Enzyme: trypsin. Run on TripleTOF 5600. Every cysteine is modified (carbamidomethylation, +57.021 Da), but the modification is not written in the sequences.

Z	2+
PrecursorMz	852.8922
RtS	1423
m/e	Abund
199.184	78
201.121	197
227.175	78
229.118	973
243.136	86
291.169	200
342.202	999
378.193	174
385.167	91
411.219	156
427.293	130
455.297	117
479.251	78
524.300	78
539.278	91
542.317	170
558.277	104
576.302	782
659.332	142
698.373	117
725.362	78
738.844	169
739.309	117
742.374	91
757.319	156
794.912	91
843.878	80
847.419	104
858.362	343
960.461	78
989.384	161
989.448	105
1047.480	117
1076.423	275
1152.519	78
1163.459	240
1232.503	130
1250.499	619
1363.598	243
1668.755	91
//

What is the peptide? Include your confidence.
VELLSSSMTT[+79.9663]PTSSGK (confidence 98%)

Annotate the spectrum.
291.169: y3
378.193: y4
479.251: y5
576.302: y6
757.319: y7
858.362: y8
989.384: y9
1076.423: y10
1163.459: y11
1250.499: y12
1363.598: y13
738.844: y14++
229.118: b2
342.202: b3
542.317: b5
847.419: b8
558.277: y6-H2O
659.332: y7-H3PO4
739.309: y7-H2O
1152.519: y12-H3PO4
1232.503: y12-H2O
524.300: b5-H2O
698.373: b7-H2O
201.121: a2
843.878: parent-H2O++
227.175: internal LL
243.136: internal EL

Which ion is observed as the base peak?
The ion observed at m/z 342.202 is b3. It represents the first 3 residues (VEL), charge 1+.

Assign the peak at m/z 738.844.
The annotation at m/z 738.844 is y14++, which stands for the last 14 residues (LLSSSMTTPTSSGK), charge 2+.